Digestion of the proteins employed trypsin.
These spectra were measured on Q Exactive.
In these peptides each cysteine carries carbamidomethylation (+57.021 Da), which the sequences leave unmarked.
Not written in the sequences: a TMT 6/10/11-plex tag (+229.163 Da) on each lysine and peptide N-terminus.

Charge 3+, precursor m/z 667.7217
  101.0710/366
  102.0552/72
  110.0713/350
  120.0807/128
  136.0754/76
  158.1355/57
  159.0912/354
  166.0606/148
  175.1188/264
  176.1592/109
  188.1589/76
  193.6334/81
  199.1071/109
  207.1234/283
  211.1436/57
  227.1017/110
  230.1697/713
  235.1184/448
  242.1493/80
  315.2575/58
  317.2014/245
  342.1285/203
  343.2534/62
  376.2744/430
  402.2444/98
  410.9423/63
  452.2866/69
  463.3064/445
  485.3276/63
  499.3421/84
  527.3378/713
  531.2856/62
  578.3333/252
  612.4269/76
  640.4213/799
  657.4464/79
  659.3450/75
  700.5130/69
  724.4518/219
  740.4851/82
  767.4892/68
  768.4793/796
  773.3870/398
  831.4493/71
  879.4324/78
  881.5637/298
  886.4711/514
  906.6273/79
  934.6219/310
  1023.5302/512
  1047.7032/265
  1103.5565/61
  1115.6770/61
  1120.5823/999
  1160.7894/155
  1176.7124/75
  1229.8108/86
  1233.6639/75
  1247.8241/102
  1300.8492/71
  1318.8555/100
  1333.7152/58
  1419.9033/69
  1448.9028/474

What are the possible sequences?
SPLLQLPHLNQENLR
Estimated probability: 99%

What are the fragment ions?
101.0710: imm(Q), 102.0552: imm(E), 110.0713: imm(H), 175.1188: y1, 207.1234: int PH-CO, 211.1436: int PL, 230.1697: whole tag, 235.1184: int PH, 242.1493: int LQ, 317.2014: b1, 402.2444: y3, 452.2866: int PLLQ, 499.3421: a3, 527.3378: b3, 531.2856: y4, 612.4269: a4, 640.4213: b4, 659.3450: y5, 740.4851: a5, 768.4793: b5, 773.3870: y6, 881.5637: b6, 886.4711: y7, 1023.5302: y8, 1103.5565: y9-NH3, 1115.6770: b8, 1120.5823: y9, 1233.6639: y10

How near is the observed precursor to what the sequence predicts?
Compared with the calculated m/z (667.7196), the error amounts to +3.1 ppm.

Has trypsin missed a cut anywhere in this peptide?
None present.

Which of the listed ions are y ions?
y1, y3, y4, y5, y6, y7, y8, y9 and y10.

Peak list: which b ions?
b1, b3, b4, b5, b6 and b8.